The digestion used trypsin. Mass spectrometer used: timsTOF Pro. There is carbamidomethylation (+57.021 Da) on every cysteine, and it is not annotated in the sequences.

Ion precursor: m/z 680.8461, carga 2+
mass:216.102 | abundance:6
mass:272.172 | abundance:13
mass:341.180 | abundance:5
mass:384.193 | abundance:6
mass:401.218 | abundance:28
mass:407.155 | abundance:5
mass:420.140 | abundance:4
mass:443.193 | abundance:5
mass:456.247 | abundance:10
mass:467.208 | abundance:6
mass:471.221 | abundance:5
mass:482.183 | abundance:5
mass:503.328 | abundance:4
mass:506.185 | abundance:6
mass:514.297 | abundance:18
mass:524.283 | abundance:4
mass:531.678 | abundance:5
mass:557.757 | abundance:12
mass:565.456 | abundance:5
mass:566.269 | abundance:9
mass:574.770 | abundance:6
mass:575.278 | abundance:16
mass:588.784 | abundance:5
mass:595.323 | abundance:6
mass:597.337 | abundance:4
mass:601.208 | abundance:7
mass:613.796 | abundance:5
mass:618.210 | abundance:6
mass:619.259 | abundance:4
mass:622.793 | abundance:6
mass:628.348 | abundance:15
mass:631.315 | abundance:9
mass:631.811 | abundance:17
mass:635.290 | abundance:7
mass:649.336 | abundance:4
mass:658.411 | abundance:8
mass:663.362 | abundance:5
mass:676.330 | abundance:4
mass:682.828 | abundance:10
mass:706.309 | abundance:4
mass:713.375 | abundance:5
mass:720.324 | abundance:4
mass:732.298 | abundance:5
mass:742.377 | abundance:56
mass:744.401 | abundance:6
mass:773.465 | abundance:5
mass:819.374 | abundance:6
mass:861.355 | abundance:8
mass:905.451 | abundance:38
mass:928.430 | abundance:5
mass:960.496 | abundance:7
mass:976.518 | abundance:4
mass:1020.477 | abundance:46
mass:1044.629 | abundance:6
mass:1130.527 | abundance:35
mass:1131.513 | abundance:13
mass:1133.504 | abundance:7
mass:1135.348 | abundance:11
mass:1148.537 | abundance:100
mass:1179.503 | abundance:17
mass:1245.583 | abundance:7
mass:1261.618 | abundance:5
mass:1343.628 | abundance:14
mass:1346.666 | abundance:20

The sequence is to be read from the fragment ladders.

A precursor at m/z 680.8461 with charge 2+ means a neutral mass of 1359.678 Da.

With water plus a proton (19.018) as the starting point, the y ladder from the C-terminus reads:
y2 272.172: +253.154 = a gap that fits P + R (order open)
y3 401.218: +129.046 = E
y4 514.297: +113.079 = L/I
y5 628.348: +114.051 = N
y6 742.377: +114.029 = N
y7 905.451: +163.074 = Y
y8 1020.477: +115.026 = D
y9 1148.537: +128.060 = Q
y10 1261.618: +113.081 = L/I
From the end of the y ladder to the whole peptide (MH+): 99.07 = V

For the b series, read from the N-terminus and start from a proton (1.007):
b? 456.247: +455.240 = an unresolved gap
b? 960.496: +504.249 = an unresolved gap
(MH+ - H2O) less the final b ion: 382.18 = an unresolved gap

Result: VLQDYNNLE{253.154}, incomplete where a mass is shown. L stands for leucine or isoleucine, which have the same mass.

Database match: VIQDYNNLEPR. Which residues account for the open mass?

Gap 253.154 -> PR (253.154)
Whole peptide: calculated 1359.678 Da, measured 1359.678.

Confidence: firm, 99%
Peak labels:
1148.537  y9
742.377  y6
1020.477  y8
905.451  y7
1130.527  y9-H2O
401.218  y3
514.297  y4
628.348  y5
272.172  y2
1131.513  y9-NH3
456.247  b4
631.315  y10++
960.496  b8
574.770  y9++
622.793  y10-NH3++
384.193  y3-NH3
471.221  int NNLE
1261.618  y10
407.155  int QDY